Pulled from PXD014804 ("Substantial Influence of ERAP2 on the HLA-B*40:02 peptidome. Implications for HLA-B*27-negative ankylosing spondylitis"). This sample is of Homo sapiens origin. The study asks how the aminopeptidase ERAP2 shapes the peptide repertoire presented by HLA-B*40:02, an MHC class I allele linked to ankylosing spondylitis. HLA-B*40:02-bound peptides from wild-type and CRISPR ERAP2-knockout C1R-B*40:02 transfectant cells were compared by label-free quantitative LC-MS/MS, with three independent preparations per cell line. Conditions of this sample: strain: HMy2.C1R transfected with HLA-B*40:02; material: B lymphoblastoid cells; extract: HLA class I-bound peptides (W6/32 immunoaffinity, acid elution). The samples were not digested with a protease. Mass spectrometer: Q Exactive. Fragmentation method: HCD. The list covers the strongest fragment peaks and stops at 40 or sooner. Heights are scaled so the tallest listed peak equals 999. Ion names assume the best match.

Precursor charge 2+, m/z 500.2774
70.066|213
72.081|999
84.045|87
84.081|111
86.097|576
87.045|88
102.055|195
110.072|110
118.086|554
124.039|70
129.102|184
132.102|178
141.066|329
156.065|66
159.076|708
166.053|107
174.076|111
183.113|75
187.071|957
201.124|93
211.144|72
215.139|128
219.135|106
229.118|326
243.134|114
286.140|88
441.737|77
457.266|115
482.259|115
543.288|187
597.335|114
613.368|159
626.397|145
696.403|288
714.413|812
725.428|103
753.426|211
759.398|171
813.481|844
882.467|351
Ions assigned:
- 70.07: imm(P)
- 72.08: imm(V)
- 84.05: imm(E-H2O)
- 86.10: imm(L/I)
- 102.06: imm(E)
- 118.09: y1
- 159.08: a2
- 183.11: int(VT-H2O)
- 187.07: b2
- 201.12: int(VT)
- 211.14: int(PL)
- 215.14: int(LE-CO)
- 229.12: y2-H2O
- 243.13: int(LE)
- 286.14: b3
- 441.74: b8 2+
- 457.27: y4
- 543.29: b5
- 613.37: y5
- 696.40: y6-H2O
- 714.41: y6
- 725.43: a7
- 753.43: b7
- 813.48: y7
- 882.47: b8
Proposed peptides: {"GEVTRPLEV": "almost certain"}
Molecular formula: C43H74N12O15; Monoisotopic mass: 998.5397 Da; Explained intensity: 81%; Bond coverage: 6 of 8; Protein's organism: Homo sapiens; Observed mass: 998.540 Da